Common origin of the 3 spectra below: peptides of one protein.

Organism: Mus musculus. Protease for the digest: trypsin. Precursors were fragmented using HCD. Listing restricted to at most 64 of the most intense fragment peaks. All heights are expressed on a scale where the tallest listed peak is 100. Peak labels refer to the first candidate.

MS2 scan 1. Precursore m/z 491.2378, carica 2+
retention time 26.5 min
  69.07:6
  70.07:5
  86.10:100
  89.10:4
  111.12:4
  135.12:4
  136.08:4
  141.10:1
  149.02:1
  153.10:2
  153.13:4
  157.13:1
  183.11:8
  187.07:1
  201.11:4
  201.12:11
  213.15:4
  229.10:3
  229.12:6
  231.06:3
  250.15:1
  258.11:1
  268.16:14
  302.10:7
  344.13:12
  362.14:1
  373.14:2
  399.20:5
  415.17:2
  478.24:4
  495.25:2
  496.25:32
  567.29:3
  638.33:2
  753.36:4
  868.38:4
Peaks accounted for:
* 70.07 = immonium P
* 86.10 = immonium L/I
* 135.12 = y1-H2O+
* 153.13 = y1+
* 187.07 = int. DA
* 201.11 = int. PM-CO
* 201.12 = a2+
* 229.10 = int. PM
* 229.12 = b2+
* 231.06 = int. DD
* 250.15 = y2-H2O+
* 258.11 = int. DAA
* 268.16 = y2+
* 302.10 = int. DDA
* 344.13 = int. PMD
* 373.14 = int. DDAA
* 399.20 = y3+
* 415.17 = int. APMD
* 478.24 = y4-H2O+
* 496.25 = y4+
* 567.29 = y5+
* 638.33 = y6+
* 753.36 = y7+
* 868.38 = y8+
Proposed sequence: IDDAAPMDK[Label:13C(6)]
Match probability: 99%
Alternative assignments: n/a

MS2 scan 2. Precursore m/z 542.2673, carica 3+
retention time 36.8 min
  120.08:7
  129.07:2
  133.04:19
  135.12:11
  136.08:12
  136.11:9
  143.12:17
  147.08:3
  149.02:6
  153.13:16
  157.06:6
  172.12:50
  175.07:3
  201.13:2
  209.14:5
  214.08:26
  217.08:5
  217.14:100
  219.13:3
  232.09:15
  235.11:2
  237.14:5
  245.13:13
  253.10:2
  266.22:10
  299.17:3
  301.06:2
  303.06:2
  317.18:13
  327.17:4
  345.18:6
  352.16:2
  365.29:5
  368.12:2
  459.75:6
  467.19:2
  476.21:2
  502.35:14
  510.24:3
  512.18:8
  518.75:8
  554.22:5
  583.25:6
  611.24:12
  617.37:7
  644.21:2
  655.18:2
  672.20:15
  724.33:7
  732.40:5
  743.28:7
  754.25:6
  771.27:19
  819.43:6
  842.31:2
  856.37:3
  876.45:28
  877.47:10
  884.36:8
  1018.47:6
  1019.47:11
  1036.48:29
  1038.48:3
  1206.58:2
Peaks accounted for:
* 133.04 = immonium C(cam)
* 135.12 = y1-H2O+
* 136.11 = y1-NH3+
* 147.08 = int. SS-CO
* 153.13 = y1+
* 157.06 = int. SS-H2O
* 175.07 = int. SS
* 201.13 = int. IS
* 209.14 = int. HV-CO
* 214.08 = int. SSG-H2O
* 217.14 = a2+
* 232.09 = int. SSG
* 237.14 = int. HV
* 245.13 = b2+
* 253.10 = int. DH
* 266.22 = y2+
* 345.18 = int. ISSG
* 352.16 = int. DHV
* 365.29 = y3+
* 368.12 = int. DDH
* 467.19 = int. DDHV
* 476.21 = b5+
* 502.35 = y4+
* 510.24 = y9-NH3++
* 518.75 = y9++
* 617.37 = y5+
* 732.40 = y6+
* 819.43 = y7+
* 876.45 = y8+
* 1018.47 = y9-H2O+
* 1019.47 = y9-NH3+
* 1036.48 = y9+
* 1206.58 = y11+
Proposed sequence: MISSGIC[Carbamidomethyl]GSDDHVLK[Label:13C(6)]
Match probability: 99%
Alternative assignments: n/a

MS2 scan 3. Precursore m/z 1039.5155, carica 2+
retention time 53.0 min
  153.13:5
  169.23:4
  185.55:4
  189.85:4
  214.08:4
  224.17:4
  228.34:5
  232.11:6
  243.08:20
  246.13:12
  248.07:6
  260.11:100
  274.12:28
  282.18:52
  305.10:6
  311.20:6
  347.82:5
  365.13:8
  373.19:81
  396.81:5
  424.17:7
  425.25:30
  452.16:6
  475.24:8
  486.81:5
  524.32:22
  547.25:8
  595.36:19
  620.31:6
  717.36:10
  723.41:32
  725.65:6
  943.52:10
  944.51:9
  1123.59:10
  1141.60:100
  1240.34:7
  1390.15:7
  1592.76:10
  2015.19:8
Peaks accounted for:
* 153.13 = y1+
* 224.17 = y2+
* 232.11 = a2+
* 246.13 = int. C[Carbamidomethyl]L-CO
* 260.11 = b2+
* 274.12 = int. C[Carbamidomethyl]L
* 305.10 = int. SC[Carbamidomethyl]G
* 311.20 = y3+
* 365.13 = int. C[Carbamidomethyl]GF
* 373.19 = b3+
* 425.25 = y4+
* 524.32 = y5+
* 595.36 = y6+
* 723.41 = y8+
* 1123.59 = y12-H2O+
* 1141.60 = y12+
* 1592.76 = y16+
Proposed sequence: VC[Carbamidomethyl]LISC[Carbamidomethyl]GFPTGYGAAVNSAK[Label:13C(6)]
Match probability: 99%
Alternative assignments: n/a

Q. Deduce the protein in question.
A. Alcohol dehydrogenase 6A (class V) (Adh6a, E9Q5Z6).

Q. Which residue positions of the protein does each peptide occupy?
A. MISSGICGSDDHVLK (41-55), IDDAAPMDK (161-169), VCLISCGFPTGYGAAVNSAK (170-189).

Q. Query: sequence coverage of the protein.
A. Together they cover 44 out of 375 residues (12%).